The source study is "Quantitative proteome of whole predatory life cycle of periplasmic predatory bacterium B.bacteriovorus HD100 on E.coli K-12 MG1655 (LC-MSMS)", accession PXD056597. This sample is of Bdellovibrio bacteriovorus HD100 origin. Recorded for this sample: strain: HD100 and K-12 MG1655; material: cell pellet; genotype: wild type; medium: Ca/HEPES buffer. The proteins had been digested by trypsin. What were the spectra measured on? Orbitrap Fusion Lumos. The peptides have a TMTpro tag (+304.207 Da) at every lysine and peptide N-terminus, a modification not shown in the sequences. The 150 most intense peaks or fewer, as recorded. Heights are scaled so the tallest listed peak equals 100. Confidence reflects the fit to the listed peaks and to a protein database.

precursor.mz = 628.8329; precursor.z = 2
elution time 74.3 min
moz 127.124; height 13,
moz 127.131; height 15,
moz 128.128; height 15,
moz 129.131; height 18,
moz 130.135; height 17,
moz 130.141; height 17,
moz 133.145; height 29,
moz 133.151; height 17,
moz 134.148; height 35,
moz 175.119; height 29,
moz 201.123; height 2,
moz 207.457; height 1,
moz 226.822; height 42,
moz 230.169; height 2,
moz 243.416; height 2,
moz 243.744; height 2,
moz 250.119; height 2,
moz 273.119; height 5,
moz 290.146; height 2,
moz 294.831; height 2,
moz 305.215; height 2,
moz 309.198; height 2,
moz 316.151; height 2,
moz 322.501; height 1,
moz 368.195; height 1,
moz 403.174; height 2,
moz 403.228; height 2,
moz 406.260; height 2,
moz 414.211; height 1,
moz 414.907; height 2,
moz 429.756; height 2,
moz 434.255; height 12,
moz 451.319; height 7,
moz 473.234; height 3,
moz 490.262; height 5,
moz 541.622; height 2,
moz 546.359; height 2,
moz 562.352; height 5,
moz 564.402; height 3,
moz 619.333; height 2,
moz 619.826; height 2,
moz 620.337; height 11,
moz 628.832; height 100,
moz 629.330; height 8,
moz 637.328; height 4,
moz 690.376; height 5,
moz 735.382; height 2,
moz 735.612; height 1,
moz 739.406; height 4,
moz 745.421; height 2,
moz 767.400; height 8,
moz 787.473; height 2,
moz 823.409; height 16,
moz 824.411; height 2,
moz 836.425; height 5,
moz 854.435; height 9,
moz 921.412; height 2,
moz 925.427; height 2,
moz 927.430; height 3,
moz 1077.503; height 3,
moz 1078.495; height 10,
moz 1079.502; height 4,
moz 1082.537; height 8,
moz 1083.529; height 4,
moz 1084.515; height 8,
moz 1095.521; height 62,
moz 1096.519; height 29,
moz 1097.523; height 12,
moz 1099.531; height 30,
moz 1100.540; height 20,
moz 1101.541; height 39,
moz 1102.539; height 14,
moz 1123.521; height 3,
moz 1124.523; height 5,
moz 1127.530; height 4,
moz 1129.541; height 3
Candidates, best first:
1. EWFSLDR: almost certain, 99%
Monoisotopic mass: 1255.6522 Da
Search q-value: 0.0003
Taxon: Bdellovibrio bacteriovorus
Residues the ladder does not order: none
Peaks accounted for: parent²⁺ (628.832), reporter ion (134.148), y1 (175.119), reporter ion (133.145), reporter ion (129.131), reporter ion (130.135), reporter ion (130.141), reporter ion (133.151), y6 (823.409), reporter ion (127.131), reporter ion (128.128), reporter ion (127.124), b1 (434.255), b2 (620.337), b4 (854.435), b3 (767.400), parent²⁺ iso1 (629.330), b6 (1082.537), b4-H2O (836.425), y2-NH3 (273.119), y4 (490.262), a3 (739.406), y5 (637.328), y4-NH3 (473.234), parent-H2O²⁺ (619.826), y2 (290.146), a1 (406.260), tag ion (305.215), y3 (403.228), y6 iso1 (824.411), internal SLD (316.151)